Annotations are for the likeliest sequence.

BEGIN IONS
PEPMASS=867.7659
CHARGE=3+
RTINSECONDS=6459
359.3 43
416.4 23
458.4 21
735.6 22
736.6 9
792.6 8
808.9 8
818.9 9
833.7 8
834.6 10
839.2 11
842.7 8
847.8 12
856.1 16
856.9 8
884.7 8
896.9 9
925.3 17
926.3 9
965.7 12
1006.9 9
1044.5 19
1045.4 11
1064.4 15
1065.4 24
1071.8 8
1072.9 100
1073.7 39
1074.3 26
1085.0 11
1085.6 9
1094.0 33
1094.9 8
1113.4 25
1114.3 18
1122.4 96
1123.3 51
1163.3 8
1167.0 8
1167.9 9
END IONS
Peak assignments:
359.3 → y3
458.4 → y4
735.6 → y6
834.6 → y7
818.9 → y15++
1167.0 → y21++
965.7 → b9
884.7 → b17++
1072.9 → b20++
1122.4 → b21++
736.6 → y6 13C
Proposed peptide: GLVE[+57.0215]PVDVVDNADGTQTVNYVPSR (0.15) / [+57.0215]-GLVEPVDVVDNADGTQTVNYVPSR (0.10)
Too few site-determining ions to place the modification firmly.
Neutral mass: 2600.276 Da

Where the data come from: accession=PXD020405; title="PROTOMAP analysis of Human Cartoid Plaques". Sample origin: Homo sapiens. The study compares the proteome of ruptured (ulcerated) regions of human carotid atherosclerotic plaques with stable plaque tissue from the same specimens, using the PROTOMAP approach. The sample: material: carotid atherosclerotic plaque tissue; clinical group: carotid atherosclerosis; method: SDS-PAGE in-gel tryptic digest, label-free LC-MS/MS; fraction: gel band 1. Enzymatic digestion was performed using trypsin. Fragmented by CID. Fragment masses are of low resolution, good to about 0.5 m/z.